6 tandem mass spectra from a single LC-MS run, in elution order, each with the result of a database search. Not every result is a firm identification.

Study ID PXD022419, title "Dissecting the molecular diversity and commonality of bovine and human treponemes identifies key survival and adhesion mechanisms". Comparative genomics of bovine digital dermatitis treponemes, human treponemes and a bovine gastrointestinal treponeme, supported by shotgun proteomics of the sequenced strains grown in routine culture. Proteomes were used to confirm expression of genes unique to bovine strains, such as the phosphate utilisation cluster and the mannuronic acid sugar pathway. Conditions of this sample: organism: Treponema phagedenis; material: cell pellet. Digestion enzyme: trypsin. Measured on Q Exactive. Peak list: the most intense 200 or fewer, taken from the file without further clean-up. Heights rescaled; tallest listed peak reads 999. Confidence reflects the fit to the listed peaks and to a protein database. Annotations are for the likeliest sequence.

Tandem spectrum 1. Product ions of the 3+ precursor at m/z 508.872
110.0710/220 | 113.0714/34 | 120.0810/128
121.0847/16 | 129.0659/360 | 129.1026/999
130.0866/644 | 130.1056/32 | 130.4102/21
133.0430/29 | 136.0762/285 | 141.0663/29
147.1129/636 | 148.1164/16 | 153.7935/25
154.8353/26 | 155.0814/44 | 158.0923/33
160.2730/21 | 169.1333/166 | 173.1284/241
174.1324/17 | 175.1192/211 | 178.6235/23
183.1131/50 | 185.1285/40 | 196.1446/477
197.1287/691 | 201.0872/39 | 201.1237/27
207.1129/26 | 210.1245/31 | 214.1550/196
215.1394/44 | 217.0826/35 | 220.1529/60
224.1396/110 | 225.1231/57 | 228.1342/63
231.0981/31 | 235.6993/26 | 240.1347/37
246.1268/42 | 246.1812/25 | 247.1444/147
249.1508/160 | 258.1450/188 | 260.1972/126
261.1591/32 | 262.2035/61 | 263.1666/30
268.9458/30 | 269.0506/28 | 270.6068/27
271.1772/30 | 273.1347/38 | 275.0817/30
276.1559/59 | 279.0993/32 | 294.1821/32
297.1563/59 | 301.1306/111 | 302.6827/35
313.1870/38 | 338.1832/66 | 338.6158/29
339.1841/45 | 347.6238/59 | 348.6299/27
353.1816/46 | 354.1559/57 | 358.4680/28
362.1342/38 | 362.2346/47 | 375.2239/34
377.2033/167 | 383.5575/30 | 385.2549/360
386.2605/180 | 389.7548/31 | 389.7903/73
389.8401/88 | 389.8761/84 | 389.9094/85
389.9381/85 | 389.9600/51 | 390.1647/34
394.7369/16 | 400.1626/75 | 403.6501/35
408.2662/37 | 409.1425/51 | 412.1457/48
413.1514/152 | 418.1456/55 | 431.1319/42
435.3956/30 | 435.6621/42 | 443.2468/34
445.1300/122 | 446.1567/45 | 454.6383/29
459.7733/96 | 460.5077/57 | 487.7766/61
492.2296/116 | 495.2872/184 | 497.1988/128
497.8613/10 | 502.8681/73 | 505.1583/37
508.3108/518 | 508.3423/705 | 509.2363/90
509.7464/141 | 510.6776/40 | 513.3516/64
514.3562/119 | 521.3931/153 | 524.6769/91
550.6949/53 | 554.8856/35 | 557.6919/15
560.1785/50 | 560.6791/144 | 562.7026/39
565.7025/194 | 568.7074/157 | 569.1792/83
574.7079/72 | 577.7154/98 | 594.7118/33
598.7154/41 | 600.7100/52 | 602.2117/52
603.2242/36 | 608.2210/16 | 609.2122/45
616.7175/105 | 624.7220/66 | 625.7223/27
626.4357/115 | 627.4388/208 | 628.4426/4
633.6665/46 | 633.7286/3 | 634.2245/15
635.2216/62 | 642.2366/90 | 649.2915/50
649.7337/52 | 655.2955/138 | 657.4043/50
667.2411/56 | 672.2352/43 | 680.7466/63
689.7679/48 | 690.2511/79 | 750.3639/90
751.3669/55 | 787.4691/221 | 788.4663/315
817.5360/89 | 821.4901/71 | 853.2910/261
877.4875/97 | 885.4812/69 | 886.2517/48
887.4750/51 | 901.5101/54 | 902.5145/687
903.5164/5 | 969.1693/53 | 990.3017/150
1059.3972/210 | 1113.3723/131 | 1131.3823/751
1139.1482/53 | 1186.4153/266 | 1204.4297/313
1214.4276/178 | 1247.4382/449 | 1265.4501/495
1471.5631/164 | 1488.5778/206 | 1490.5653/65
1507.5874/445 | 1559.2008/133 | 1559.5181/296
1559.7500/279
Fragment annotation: none made
Call: no confident match

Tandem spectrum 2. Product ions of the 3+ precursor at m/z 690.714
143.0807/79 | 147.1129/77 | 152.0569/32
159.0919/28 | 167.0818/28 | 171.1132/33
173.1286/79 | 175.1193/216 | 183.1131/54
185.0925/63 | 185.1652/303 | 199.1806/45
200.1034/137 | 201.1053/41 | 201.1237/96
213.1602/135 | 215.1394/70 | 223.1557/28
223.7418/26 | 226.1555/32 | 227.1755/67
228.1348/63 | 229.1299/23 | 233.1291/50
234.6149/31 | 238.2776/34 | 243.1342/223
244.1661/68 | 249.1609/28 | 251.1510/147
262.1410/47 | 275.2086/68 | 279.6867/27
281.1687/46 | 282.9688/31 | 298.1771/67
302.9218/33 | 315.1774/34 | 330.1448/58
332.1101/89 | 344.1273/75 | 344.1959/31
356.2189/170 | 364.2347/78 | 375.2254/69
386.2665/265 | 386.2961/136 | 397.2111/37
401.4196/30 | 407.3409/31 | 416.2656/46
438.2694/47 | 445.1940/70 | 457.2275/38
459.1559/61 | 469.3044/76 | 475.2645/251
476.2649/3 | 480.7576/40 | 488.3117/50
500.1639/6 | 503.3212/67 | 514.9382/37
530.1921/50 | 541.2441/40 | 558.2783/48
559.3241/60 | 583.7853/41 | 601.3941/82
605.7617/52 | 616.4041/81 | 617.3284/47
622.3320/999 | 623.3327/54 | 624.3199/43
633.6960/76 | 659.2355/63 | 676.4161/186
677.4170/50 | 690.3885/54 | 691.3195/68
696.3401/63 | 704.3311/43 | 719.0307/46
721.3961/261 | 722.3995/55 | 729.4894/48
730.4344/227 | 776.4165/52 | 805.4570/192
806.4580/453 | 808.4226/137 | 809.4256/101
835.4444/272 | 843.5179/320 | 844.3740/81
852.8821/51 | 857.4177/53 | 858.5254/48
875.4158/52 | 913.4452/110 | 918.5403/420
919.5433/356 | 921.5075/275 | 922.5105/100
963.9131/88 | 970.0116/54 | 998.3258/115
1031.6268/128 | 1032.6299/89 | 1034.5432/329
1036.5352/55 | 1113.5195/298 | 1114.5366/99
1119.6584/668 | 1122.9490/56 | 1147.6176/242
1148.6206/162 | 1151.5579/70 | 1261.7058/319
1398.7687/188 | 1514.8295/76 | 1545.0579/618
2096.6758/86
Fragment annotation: none made
Call: unknown
Some peaks fit a peptide that may have been co-isolated: ISDEIIHLIAQNVFSNVR [z=3] - 175.1193 y1, 201.1237 b2, 445.1940 b4, 475.2645 y4, 558.2783 b5, 622.3320 y5, 721.3961 y6, 808.4226 b7, 835.4444 y7, 921.5075 b8, 1034.5432 y9, 1147.6176 y10

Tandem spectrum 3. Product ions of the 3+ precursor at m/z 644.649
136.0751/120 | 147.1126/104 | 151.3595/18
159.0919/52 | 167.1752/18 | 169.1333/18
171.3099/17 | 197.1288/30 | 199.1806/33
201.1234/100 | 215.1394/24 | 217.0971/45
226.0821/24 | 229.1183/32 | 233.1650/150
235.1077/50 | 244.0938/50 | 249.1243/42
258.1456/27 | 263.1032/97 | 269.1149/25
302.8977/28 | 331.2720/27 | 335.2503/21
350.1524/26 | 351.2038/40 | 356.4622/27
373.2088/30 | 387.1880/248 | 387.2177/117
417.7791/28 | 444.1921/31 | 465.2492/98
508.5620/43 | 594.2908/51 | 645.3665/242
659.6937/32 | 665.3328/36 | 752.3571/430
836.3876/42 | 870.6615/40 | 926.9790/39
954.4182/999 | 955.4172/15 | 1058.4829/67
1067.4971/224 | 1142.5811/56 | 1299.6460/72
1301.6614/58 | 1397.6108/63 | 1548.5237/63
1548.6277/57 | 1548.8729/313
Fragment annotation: none made
Call: unassigned

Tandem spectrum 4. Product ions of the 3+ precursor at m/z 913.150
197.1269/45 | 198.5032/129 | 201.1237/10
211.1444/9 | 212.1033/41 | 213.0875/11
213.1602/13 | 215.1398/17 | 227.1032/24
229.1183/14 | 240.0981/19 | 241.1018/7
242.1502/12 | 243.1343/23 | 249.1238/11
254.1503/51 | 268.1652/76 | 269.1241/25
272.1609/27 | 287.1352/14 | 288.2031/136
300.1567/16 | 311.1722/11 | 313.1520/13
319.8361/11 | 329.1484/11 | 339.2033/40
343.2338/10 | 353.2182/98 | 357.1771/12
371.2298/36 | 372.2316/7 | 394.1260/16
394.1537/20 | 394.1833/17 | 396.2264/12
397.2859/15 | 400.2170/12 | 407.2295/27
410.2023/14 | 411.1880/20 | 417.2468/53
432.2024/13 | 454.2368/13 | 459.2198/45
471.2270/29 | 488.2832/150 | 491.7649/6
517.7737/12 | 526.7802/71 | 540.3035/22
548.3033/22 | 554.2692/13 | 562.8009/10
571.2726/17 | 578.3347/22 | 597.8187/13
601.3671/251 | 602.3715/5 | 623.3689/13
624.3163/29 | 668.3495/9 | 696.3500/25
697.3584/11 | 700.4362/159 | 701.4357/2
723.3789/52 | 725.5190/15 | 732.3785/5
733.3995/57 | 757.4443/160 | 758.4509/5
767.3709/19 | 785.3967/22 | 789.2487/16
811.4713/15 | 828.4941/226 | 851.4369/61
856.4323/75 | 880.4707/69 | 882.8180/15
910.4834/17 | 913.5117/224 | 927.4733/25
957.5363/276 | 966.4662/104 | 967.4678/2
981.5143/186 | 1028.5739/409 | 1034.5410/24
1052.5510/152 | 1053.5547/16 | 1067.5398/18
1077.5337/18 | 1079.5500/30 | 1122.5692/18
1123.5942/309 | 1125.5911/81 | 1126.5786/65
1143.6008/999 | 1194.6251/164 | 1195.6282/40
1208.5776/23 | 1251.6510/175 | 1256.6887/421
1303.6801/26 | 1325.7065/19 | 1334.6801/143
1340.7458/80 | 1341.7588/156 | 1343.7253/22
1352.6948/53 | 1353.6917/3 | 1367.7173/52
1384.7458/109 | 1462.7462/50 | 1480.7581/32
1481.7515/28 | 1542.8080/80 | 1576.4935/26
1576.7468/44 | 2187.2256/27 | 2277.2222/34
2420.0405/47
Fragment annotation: none made
Call: unidentified
Some peaks fit a peptide that may have been co-isolated: APVAGSIHFTAAAGTQIDAEQVLAEIR [z=3] - 268.1652 b3, 288.2031 y2, 339.2033 b4, 396.2264 b5, 417.2468 y3, 488.2832 y4, 601.3671 y5, 700.4362 y6, 733.3995 b8, 828.4941 y7, 880.4707 b9, 957.5363 y8, 981.5143 b10, 1028.5739 y9, 1052.5510 b11, 1123.5942 b12, 1143.6008 y10, 1194.6251 b13, 1251.6510 b14, 1256.6887 y11, 1352.6948 b15, 1384.7458 y12, 1480.7581 b16, 1542.8080 y14

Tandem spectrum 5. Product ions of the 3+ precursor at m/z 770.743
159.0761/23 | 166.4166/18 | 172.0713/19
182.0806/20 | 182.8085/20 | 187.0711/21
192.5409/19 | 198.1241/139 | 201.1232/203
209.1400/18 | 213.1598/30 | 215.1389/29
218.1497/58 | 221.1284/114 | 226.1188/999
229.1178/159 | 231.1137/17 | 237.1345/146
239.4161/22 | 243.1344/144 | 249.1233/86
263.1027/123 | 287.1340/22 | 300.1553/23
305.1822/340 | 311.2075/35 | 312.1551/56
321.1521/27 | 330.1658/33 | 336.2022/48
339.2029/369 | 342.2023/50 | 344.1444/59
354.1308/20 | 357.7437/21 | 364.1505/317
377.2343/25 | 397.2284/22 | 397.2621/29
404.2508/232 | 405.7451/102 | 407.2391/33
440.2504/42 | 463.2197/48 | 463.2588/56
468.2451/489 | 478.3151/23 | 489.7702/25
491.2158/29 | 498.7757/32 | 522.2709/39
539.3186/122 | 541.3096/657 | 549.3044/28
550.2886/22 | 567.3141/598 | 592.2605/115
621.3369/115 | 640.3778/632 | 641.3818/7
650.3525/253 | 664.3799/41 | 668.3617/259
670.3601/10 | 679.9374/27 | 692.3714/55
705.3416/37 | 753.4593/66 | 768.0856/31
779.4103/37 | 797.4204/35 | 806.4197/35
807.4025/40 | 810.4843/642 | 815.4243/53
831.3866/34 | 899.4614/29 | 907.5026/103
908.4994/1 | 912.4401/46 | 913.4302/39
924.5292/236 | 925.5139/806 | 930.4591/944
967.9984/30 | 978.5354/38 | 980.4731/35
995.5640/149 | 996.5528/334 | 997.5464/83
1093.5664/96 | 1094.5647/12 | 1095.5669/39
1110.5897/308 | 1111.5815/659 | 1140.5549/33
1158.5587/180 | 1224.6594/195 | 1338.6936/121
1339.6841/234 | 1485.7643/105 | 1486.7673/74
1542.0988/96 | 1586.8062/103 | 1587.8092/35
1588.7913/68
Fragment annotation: 218.1497 y2, 305.1822 y3, 404.2508 y4, 541.3096 y5, 640.3778 y6, 753.4593 y7, 377.2343 y7(2+), 810.4843 y8, 405.7451 y8(2+), 924.5292 y9, 995.5640 y10, 1110.5897 y11, 1338.6936 y13, 1485.7643 y14, 1586.8062 y15, 201.1232 y2-17, 397.2284 y8-17(2+), 907.5026 y9-17, 978.5354 y10-17, 489.7702 y10-17(2+), 1093.5664 y11-17, 899.4614 y17-17(2+), 300.1553 int. IDA, 312.1551 int. EVT-18, 330.1658 int. EVT, 336.2022 int. VHV, 339.2029 int. PQI, 342.2023 int. IEV, 344.1444 int. DID, 364.1505 int. TFD, 407.2391 int. GIVH, 463.2197 int. VTFD, 468.2451 int. PQIE, 491.2158 int. FDID, 567.3141 int. PQIEV, 668.3617 int. PQIEVT, 641.3818 y6 iso1, 908.4994 y9-17 iso1, 1094.5647 y11-17 iso1, 1486.7673 y14 iso1, 1587.8092 y15 iso1
Call: GVPQIEVTFDIDANGIVHVSAK isolated at M+1 [0.90]

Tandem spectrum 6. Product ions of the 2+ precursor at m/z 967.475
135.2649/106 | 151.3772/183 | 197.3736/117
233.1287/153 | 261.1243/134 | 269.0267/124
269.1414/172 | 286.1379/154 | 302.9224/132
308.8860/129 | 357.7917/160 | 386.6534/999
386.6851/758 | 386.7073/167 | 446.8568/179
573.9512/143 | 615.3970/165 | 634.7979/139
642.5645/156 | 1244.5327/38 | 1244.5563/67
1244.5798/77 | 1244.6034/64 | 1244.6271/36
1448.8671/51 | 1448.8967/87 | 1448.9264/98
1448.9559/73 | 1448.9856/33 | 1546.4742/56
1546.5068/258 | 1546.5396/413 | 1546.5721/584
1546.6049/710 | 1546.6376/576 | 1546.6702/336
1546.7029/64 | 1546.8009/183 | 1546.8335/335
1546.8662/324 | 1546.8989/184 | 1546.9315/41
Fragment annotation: none made
Call: unidentified